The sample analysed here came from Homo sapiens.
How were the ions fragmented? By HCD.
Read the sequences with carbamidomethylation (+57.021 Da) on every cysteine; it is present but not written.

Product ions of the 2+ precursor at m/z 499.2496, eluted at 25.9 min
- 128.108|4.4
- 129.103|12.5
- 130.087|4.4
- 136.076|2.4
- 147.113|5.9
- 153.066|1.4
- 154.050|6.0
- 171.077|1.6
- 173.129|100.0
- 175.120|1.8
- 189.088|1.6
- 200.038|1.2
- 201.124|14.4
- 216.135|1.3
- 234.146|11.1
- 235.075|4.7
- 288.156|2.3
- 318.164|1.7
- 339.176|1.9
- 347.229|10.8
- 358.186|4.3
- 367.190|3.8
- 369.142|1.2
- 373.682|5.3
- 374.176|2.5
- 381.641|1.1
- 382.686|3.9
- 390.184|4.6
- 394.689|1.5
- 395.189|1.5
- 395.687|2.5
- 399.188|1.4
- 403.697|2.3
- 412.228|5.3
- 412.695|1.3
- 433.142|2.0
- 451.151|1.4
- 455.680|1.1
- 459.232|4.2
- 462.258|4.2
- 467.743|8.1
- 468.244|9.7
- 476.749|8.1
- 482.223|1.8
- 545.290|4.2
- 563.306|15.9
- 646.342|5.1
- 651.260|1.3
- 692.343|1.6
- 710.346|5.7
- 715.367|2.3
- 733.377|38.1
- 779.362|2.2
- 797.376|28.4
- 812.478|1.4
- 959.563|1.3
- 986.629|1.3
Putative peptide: SLSM(ox)TDLSK
Reliability: 99%
Competing matches: none close
Mods: oxidation on M4; Molecular formula: C40H72N10O17S; Share of listed intensity explained: 74%; Cleavages seen: 7 of 8; Protein: Kinesin-like protein KIF16B (KIF16B, Q96L93); Neutral mass: 996.485 Da; Order taken from the database: S1-L2
Annotated peaks: y1-H2O at 129.103, y1-NH3 at 130.087, y1 at 147.113, a2 at 173.129, b2 at 201.124, y2-H2O at 216.135, y2 at 234.146, internal SM(ox) at 235.075, b3 at 288.156, y3 at 347.229, y7-CH4SO++ at 367.190, y7-H2O++ at 390.184, y7++ at 399.188, internal SM(ox)TD at 451.151, y4 at 462.258, y5-H2O at 545.290, y5 at 563.306, y6-CH4SO at 646.342, b6 at 651.260, y6 at 710.346, y7-CH4SO at 733.377, y7-H2O at 779.362, y7 at 797.376